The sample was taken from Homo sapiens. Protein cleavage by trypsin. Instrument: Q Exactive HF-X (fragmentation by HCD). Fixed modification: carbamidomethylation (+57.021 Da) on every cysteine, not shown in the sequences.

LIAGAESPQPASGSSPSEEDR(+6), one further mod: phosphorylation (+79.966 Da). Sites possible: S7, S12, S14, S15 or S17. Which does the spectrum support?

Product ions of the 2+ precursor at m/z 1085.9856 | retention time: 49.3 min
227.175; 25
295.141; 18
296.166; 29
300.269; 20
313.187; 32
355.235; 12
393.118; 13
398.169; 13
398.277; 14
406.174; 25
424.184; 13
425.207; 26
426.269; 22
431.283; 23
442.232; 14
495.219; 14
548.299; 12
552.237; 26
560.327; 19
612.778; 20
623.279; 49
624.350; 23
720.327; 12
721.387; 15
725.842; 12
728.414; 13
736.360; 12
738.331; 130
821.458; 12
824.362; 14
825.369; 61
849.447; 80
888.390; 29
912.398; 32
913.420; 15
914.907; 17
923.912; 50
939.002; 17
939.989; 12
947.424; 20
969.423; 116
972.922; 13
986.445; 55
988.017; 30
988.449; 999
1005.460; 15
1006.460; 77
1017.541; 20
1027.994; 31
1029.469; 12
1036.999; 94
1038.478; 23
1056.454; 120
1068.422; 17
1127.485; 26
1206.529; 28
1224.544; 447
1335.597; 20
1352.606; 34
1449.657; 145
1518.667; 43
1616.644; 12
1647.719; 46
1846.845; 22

Compatible with y10+ at 1056.454, y12+ at 1224.544 and y14+ at 1449.657: S7. Not compatible: S12. On the basis of y10+ at 1056.454, y12+ at 1224.544 and y14+ at 1449.657, the site that fits is S7, not S14. What is seen for y10+ at 1056.454, y12+ at 1224.544 and y14+ at 1449.657 fits S7 and does not fit S15. Modified at S7: LIAGAES(ph)PQPASGSSPSEEDR(+6).

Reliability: 99%
Identified fragments:
mz,ion
1224.54,y12+
1449.66,y14+
738.33,y6+
1056.45,y10+
969.42,y9+
1037.00,precursor-H3PO4++
849.45,b9-H3PO4+
825.37,y7+
923.91,y19-H3PO4++
623.28,y5-H2O+
1647.72,y16-H3PO4+
1518.67,y15-H3PO4+
1352.61,y13+
912.40,y8+
313.19,internal IAGA
296.17,y2+
888.39,y18-H3PO4++
1206.53,y12-H2O+
1127.49,y11+
425.21,y3+
227.18,b2+
426.27,b5+
947.42,b9+
612.78,y12++
1017.54,b11-H3PO4+
721.39,b8-H3PO4+
398.28,a5+
824.36,y16-H3PO4++
393.12,internal S(ph)PQ
1616.64,y15+
355.24,b4+
720.33,y6-H2O+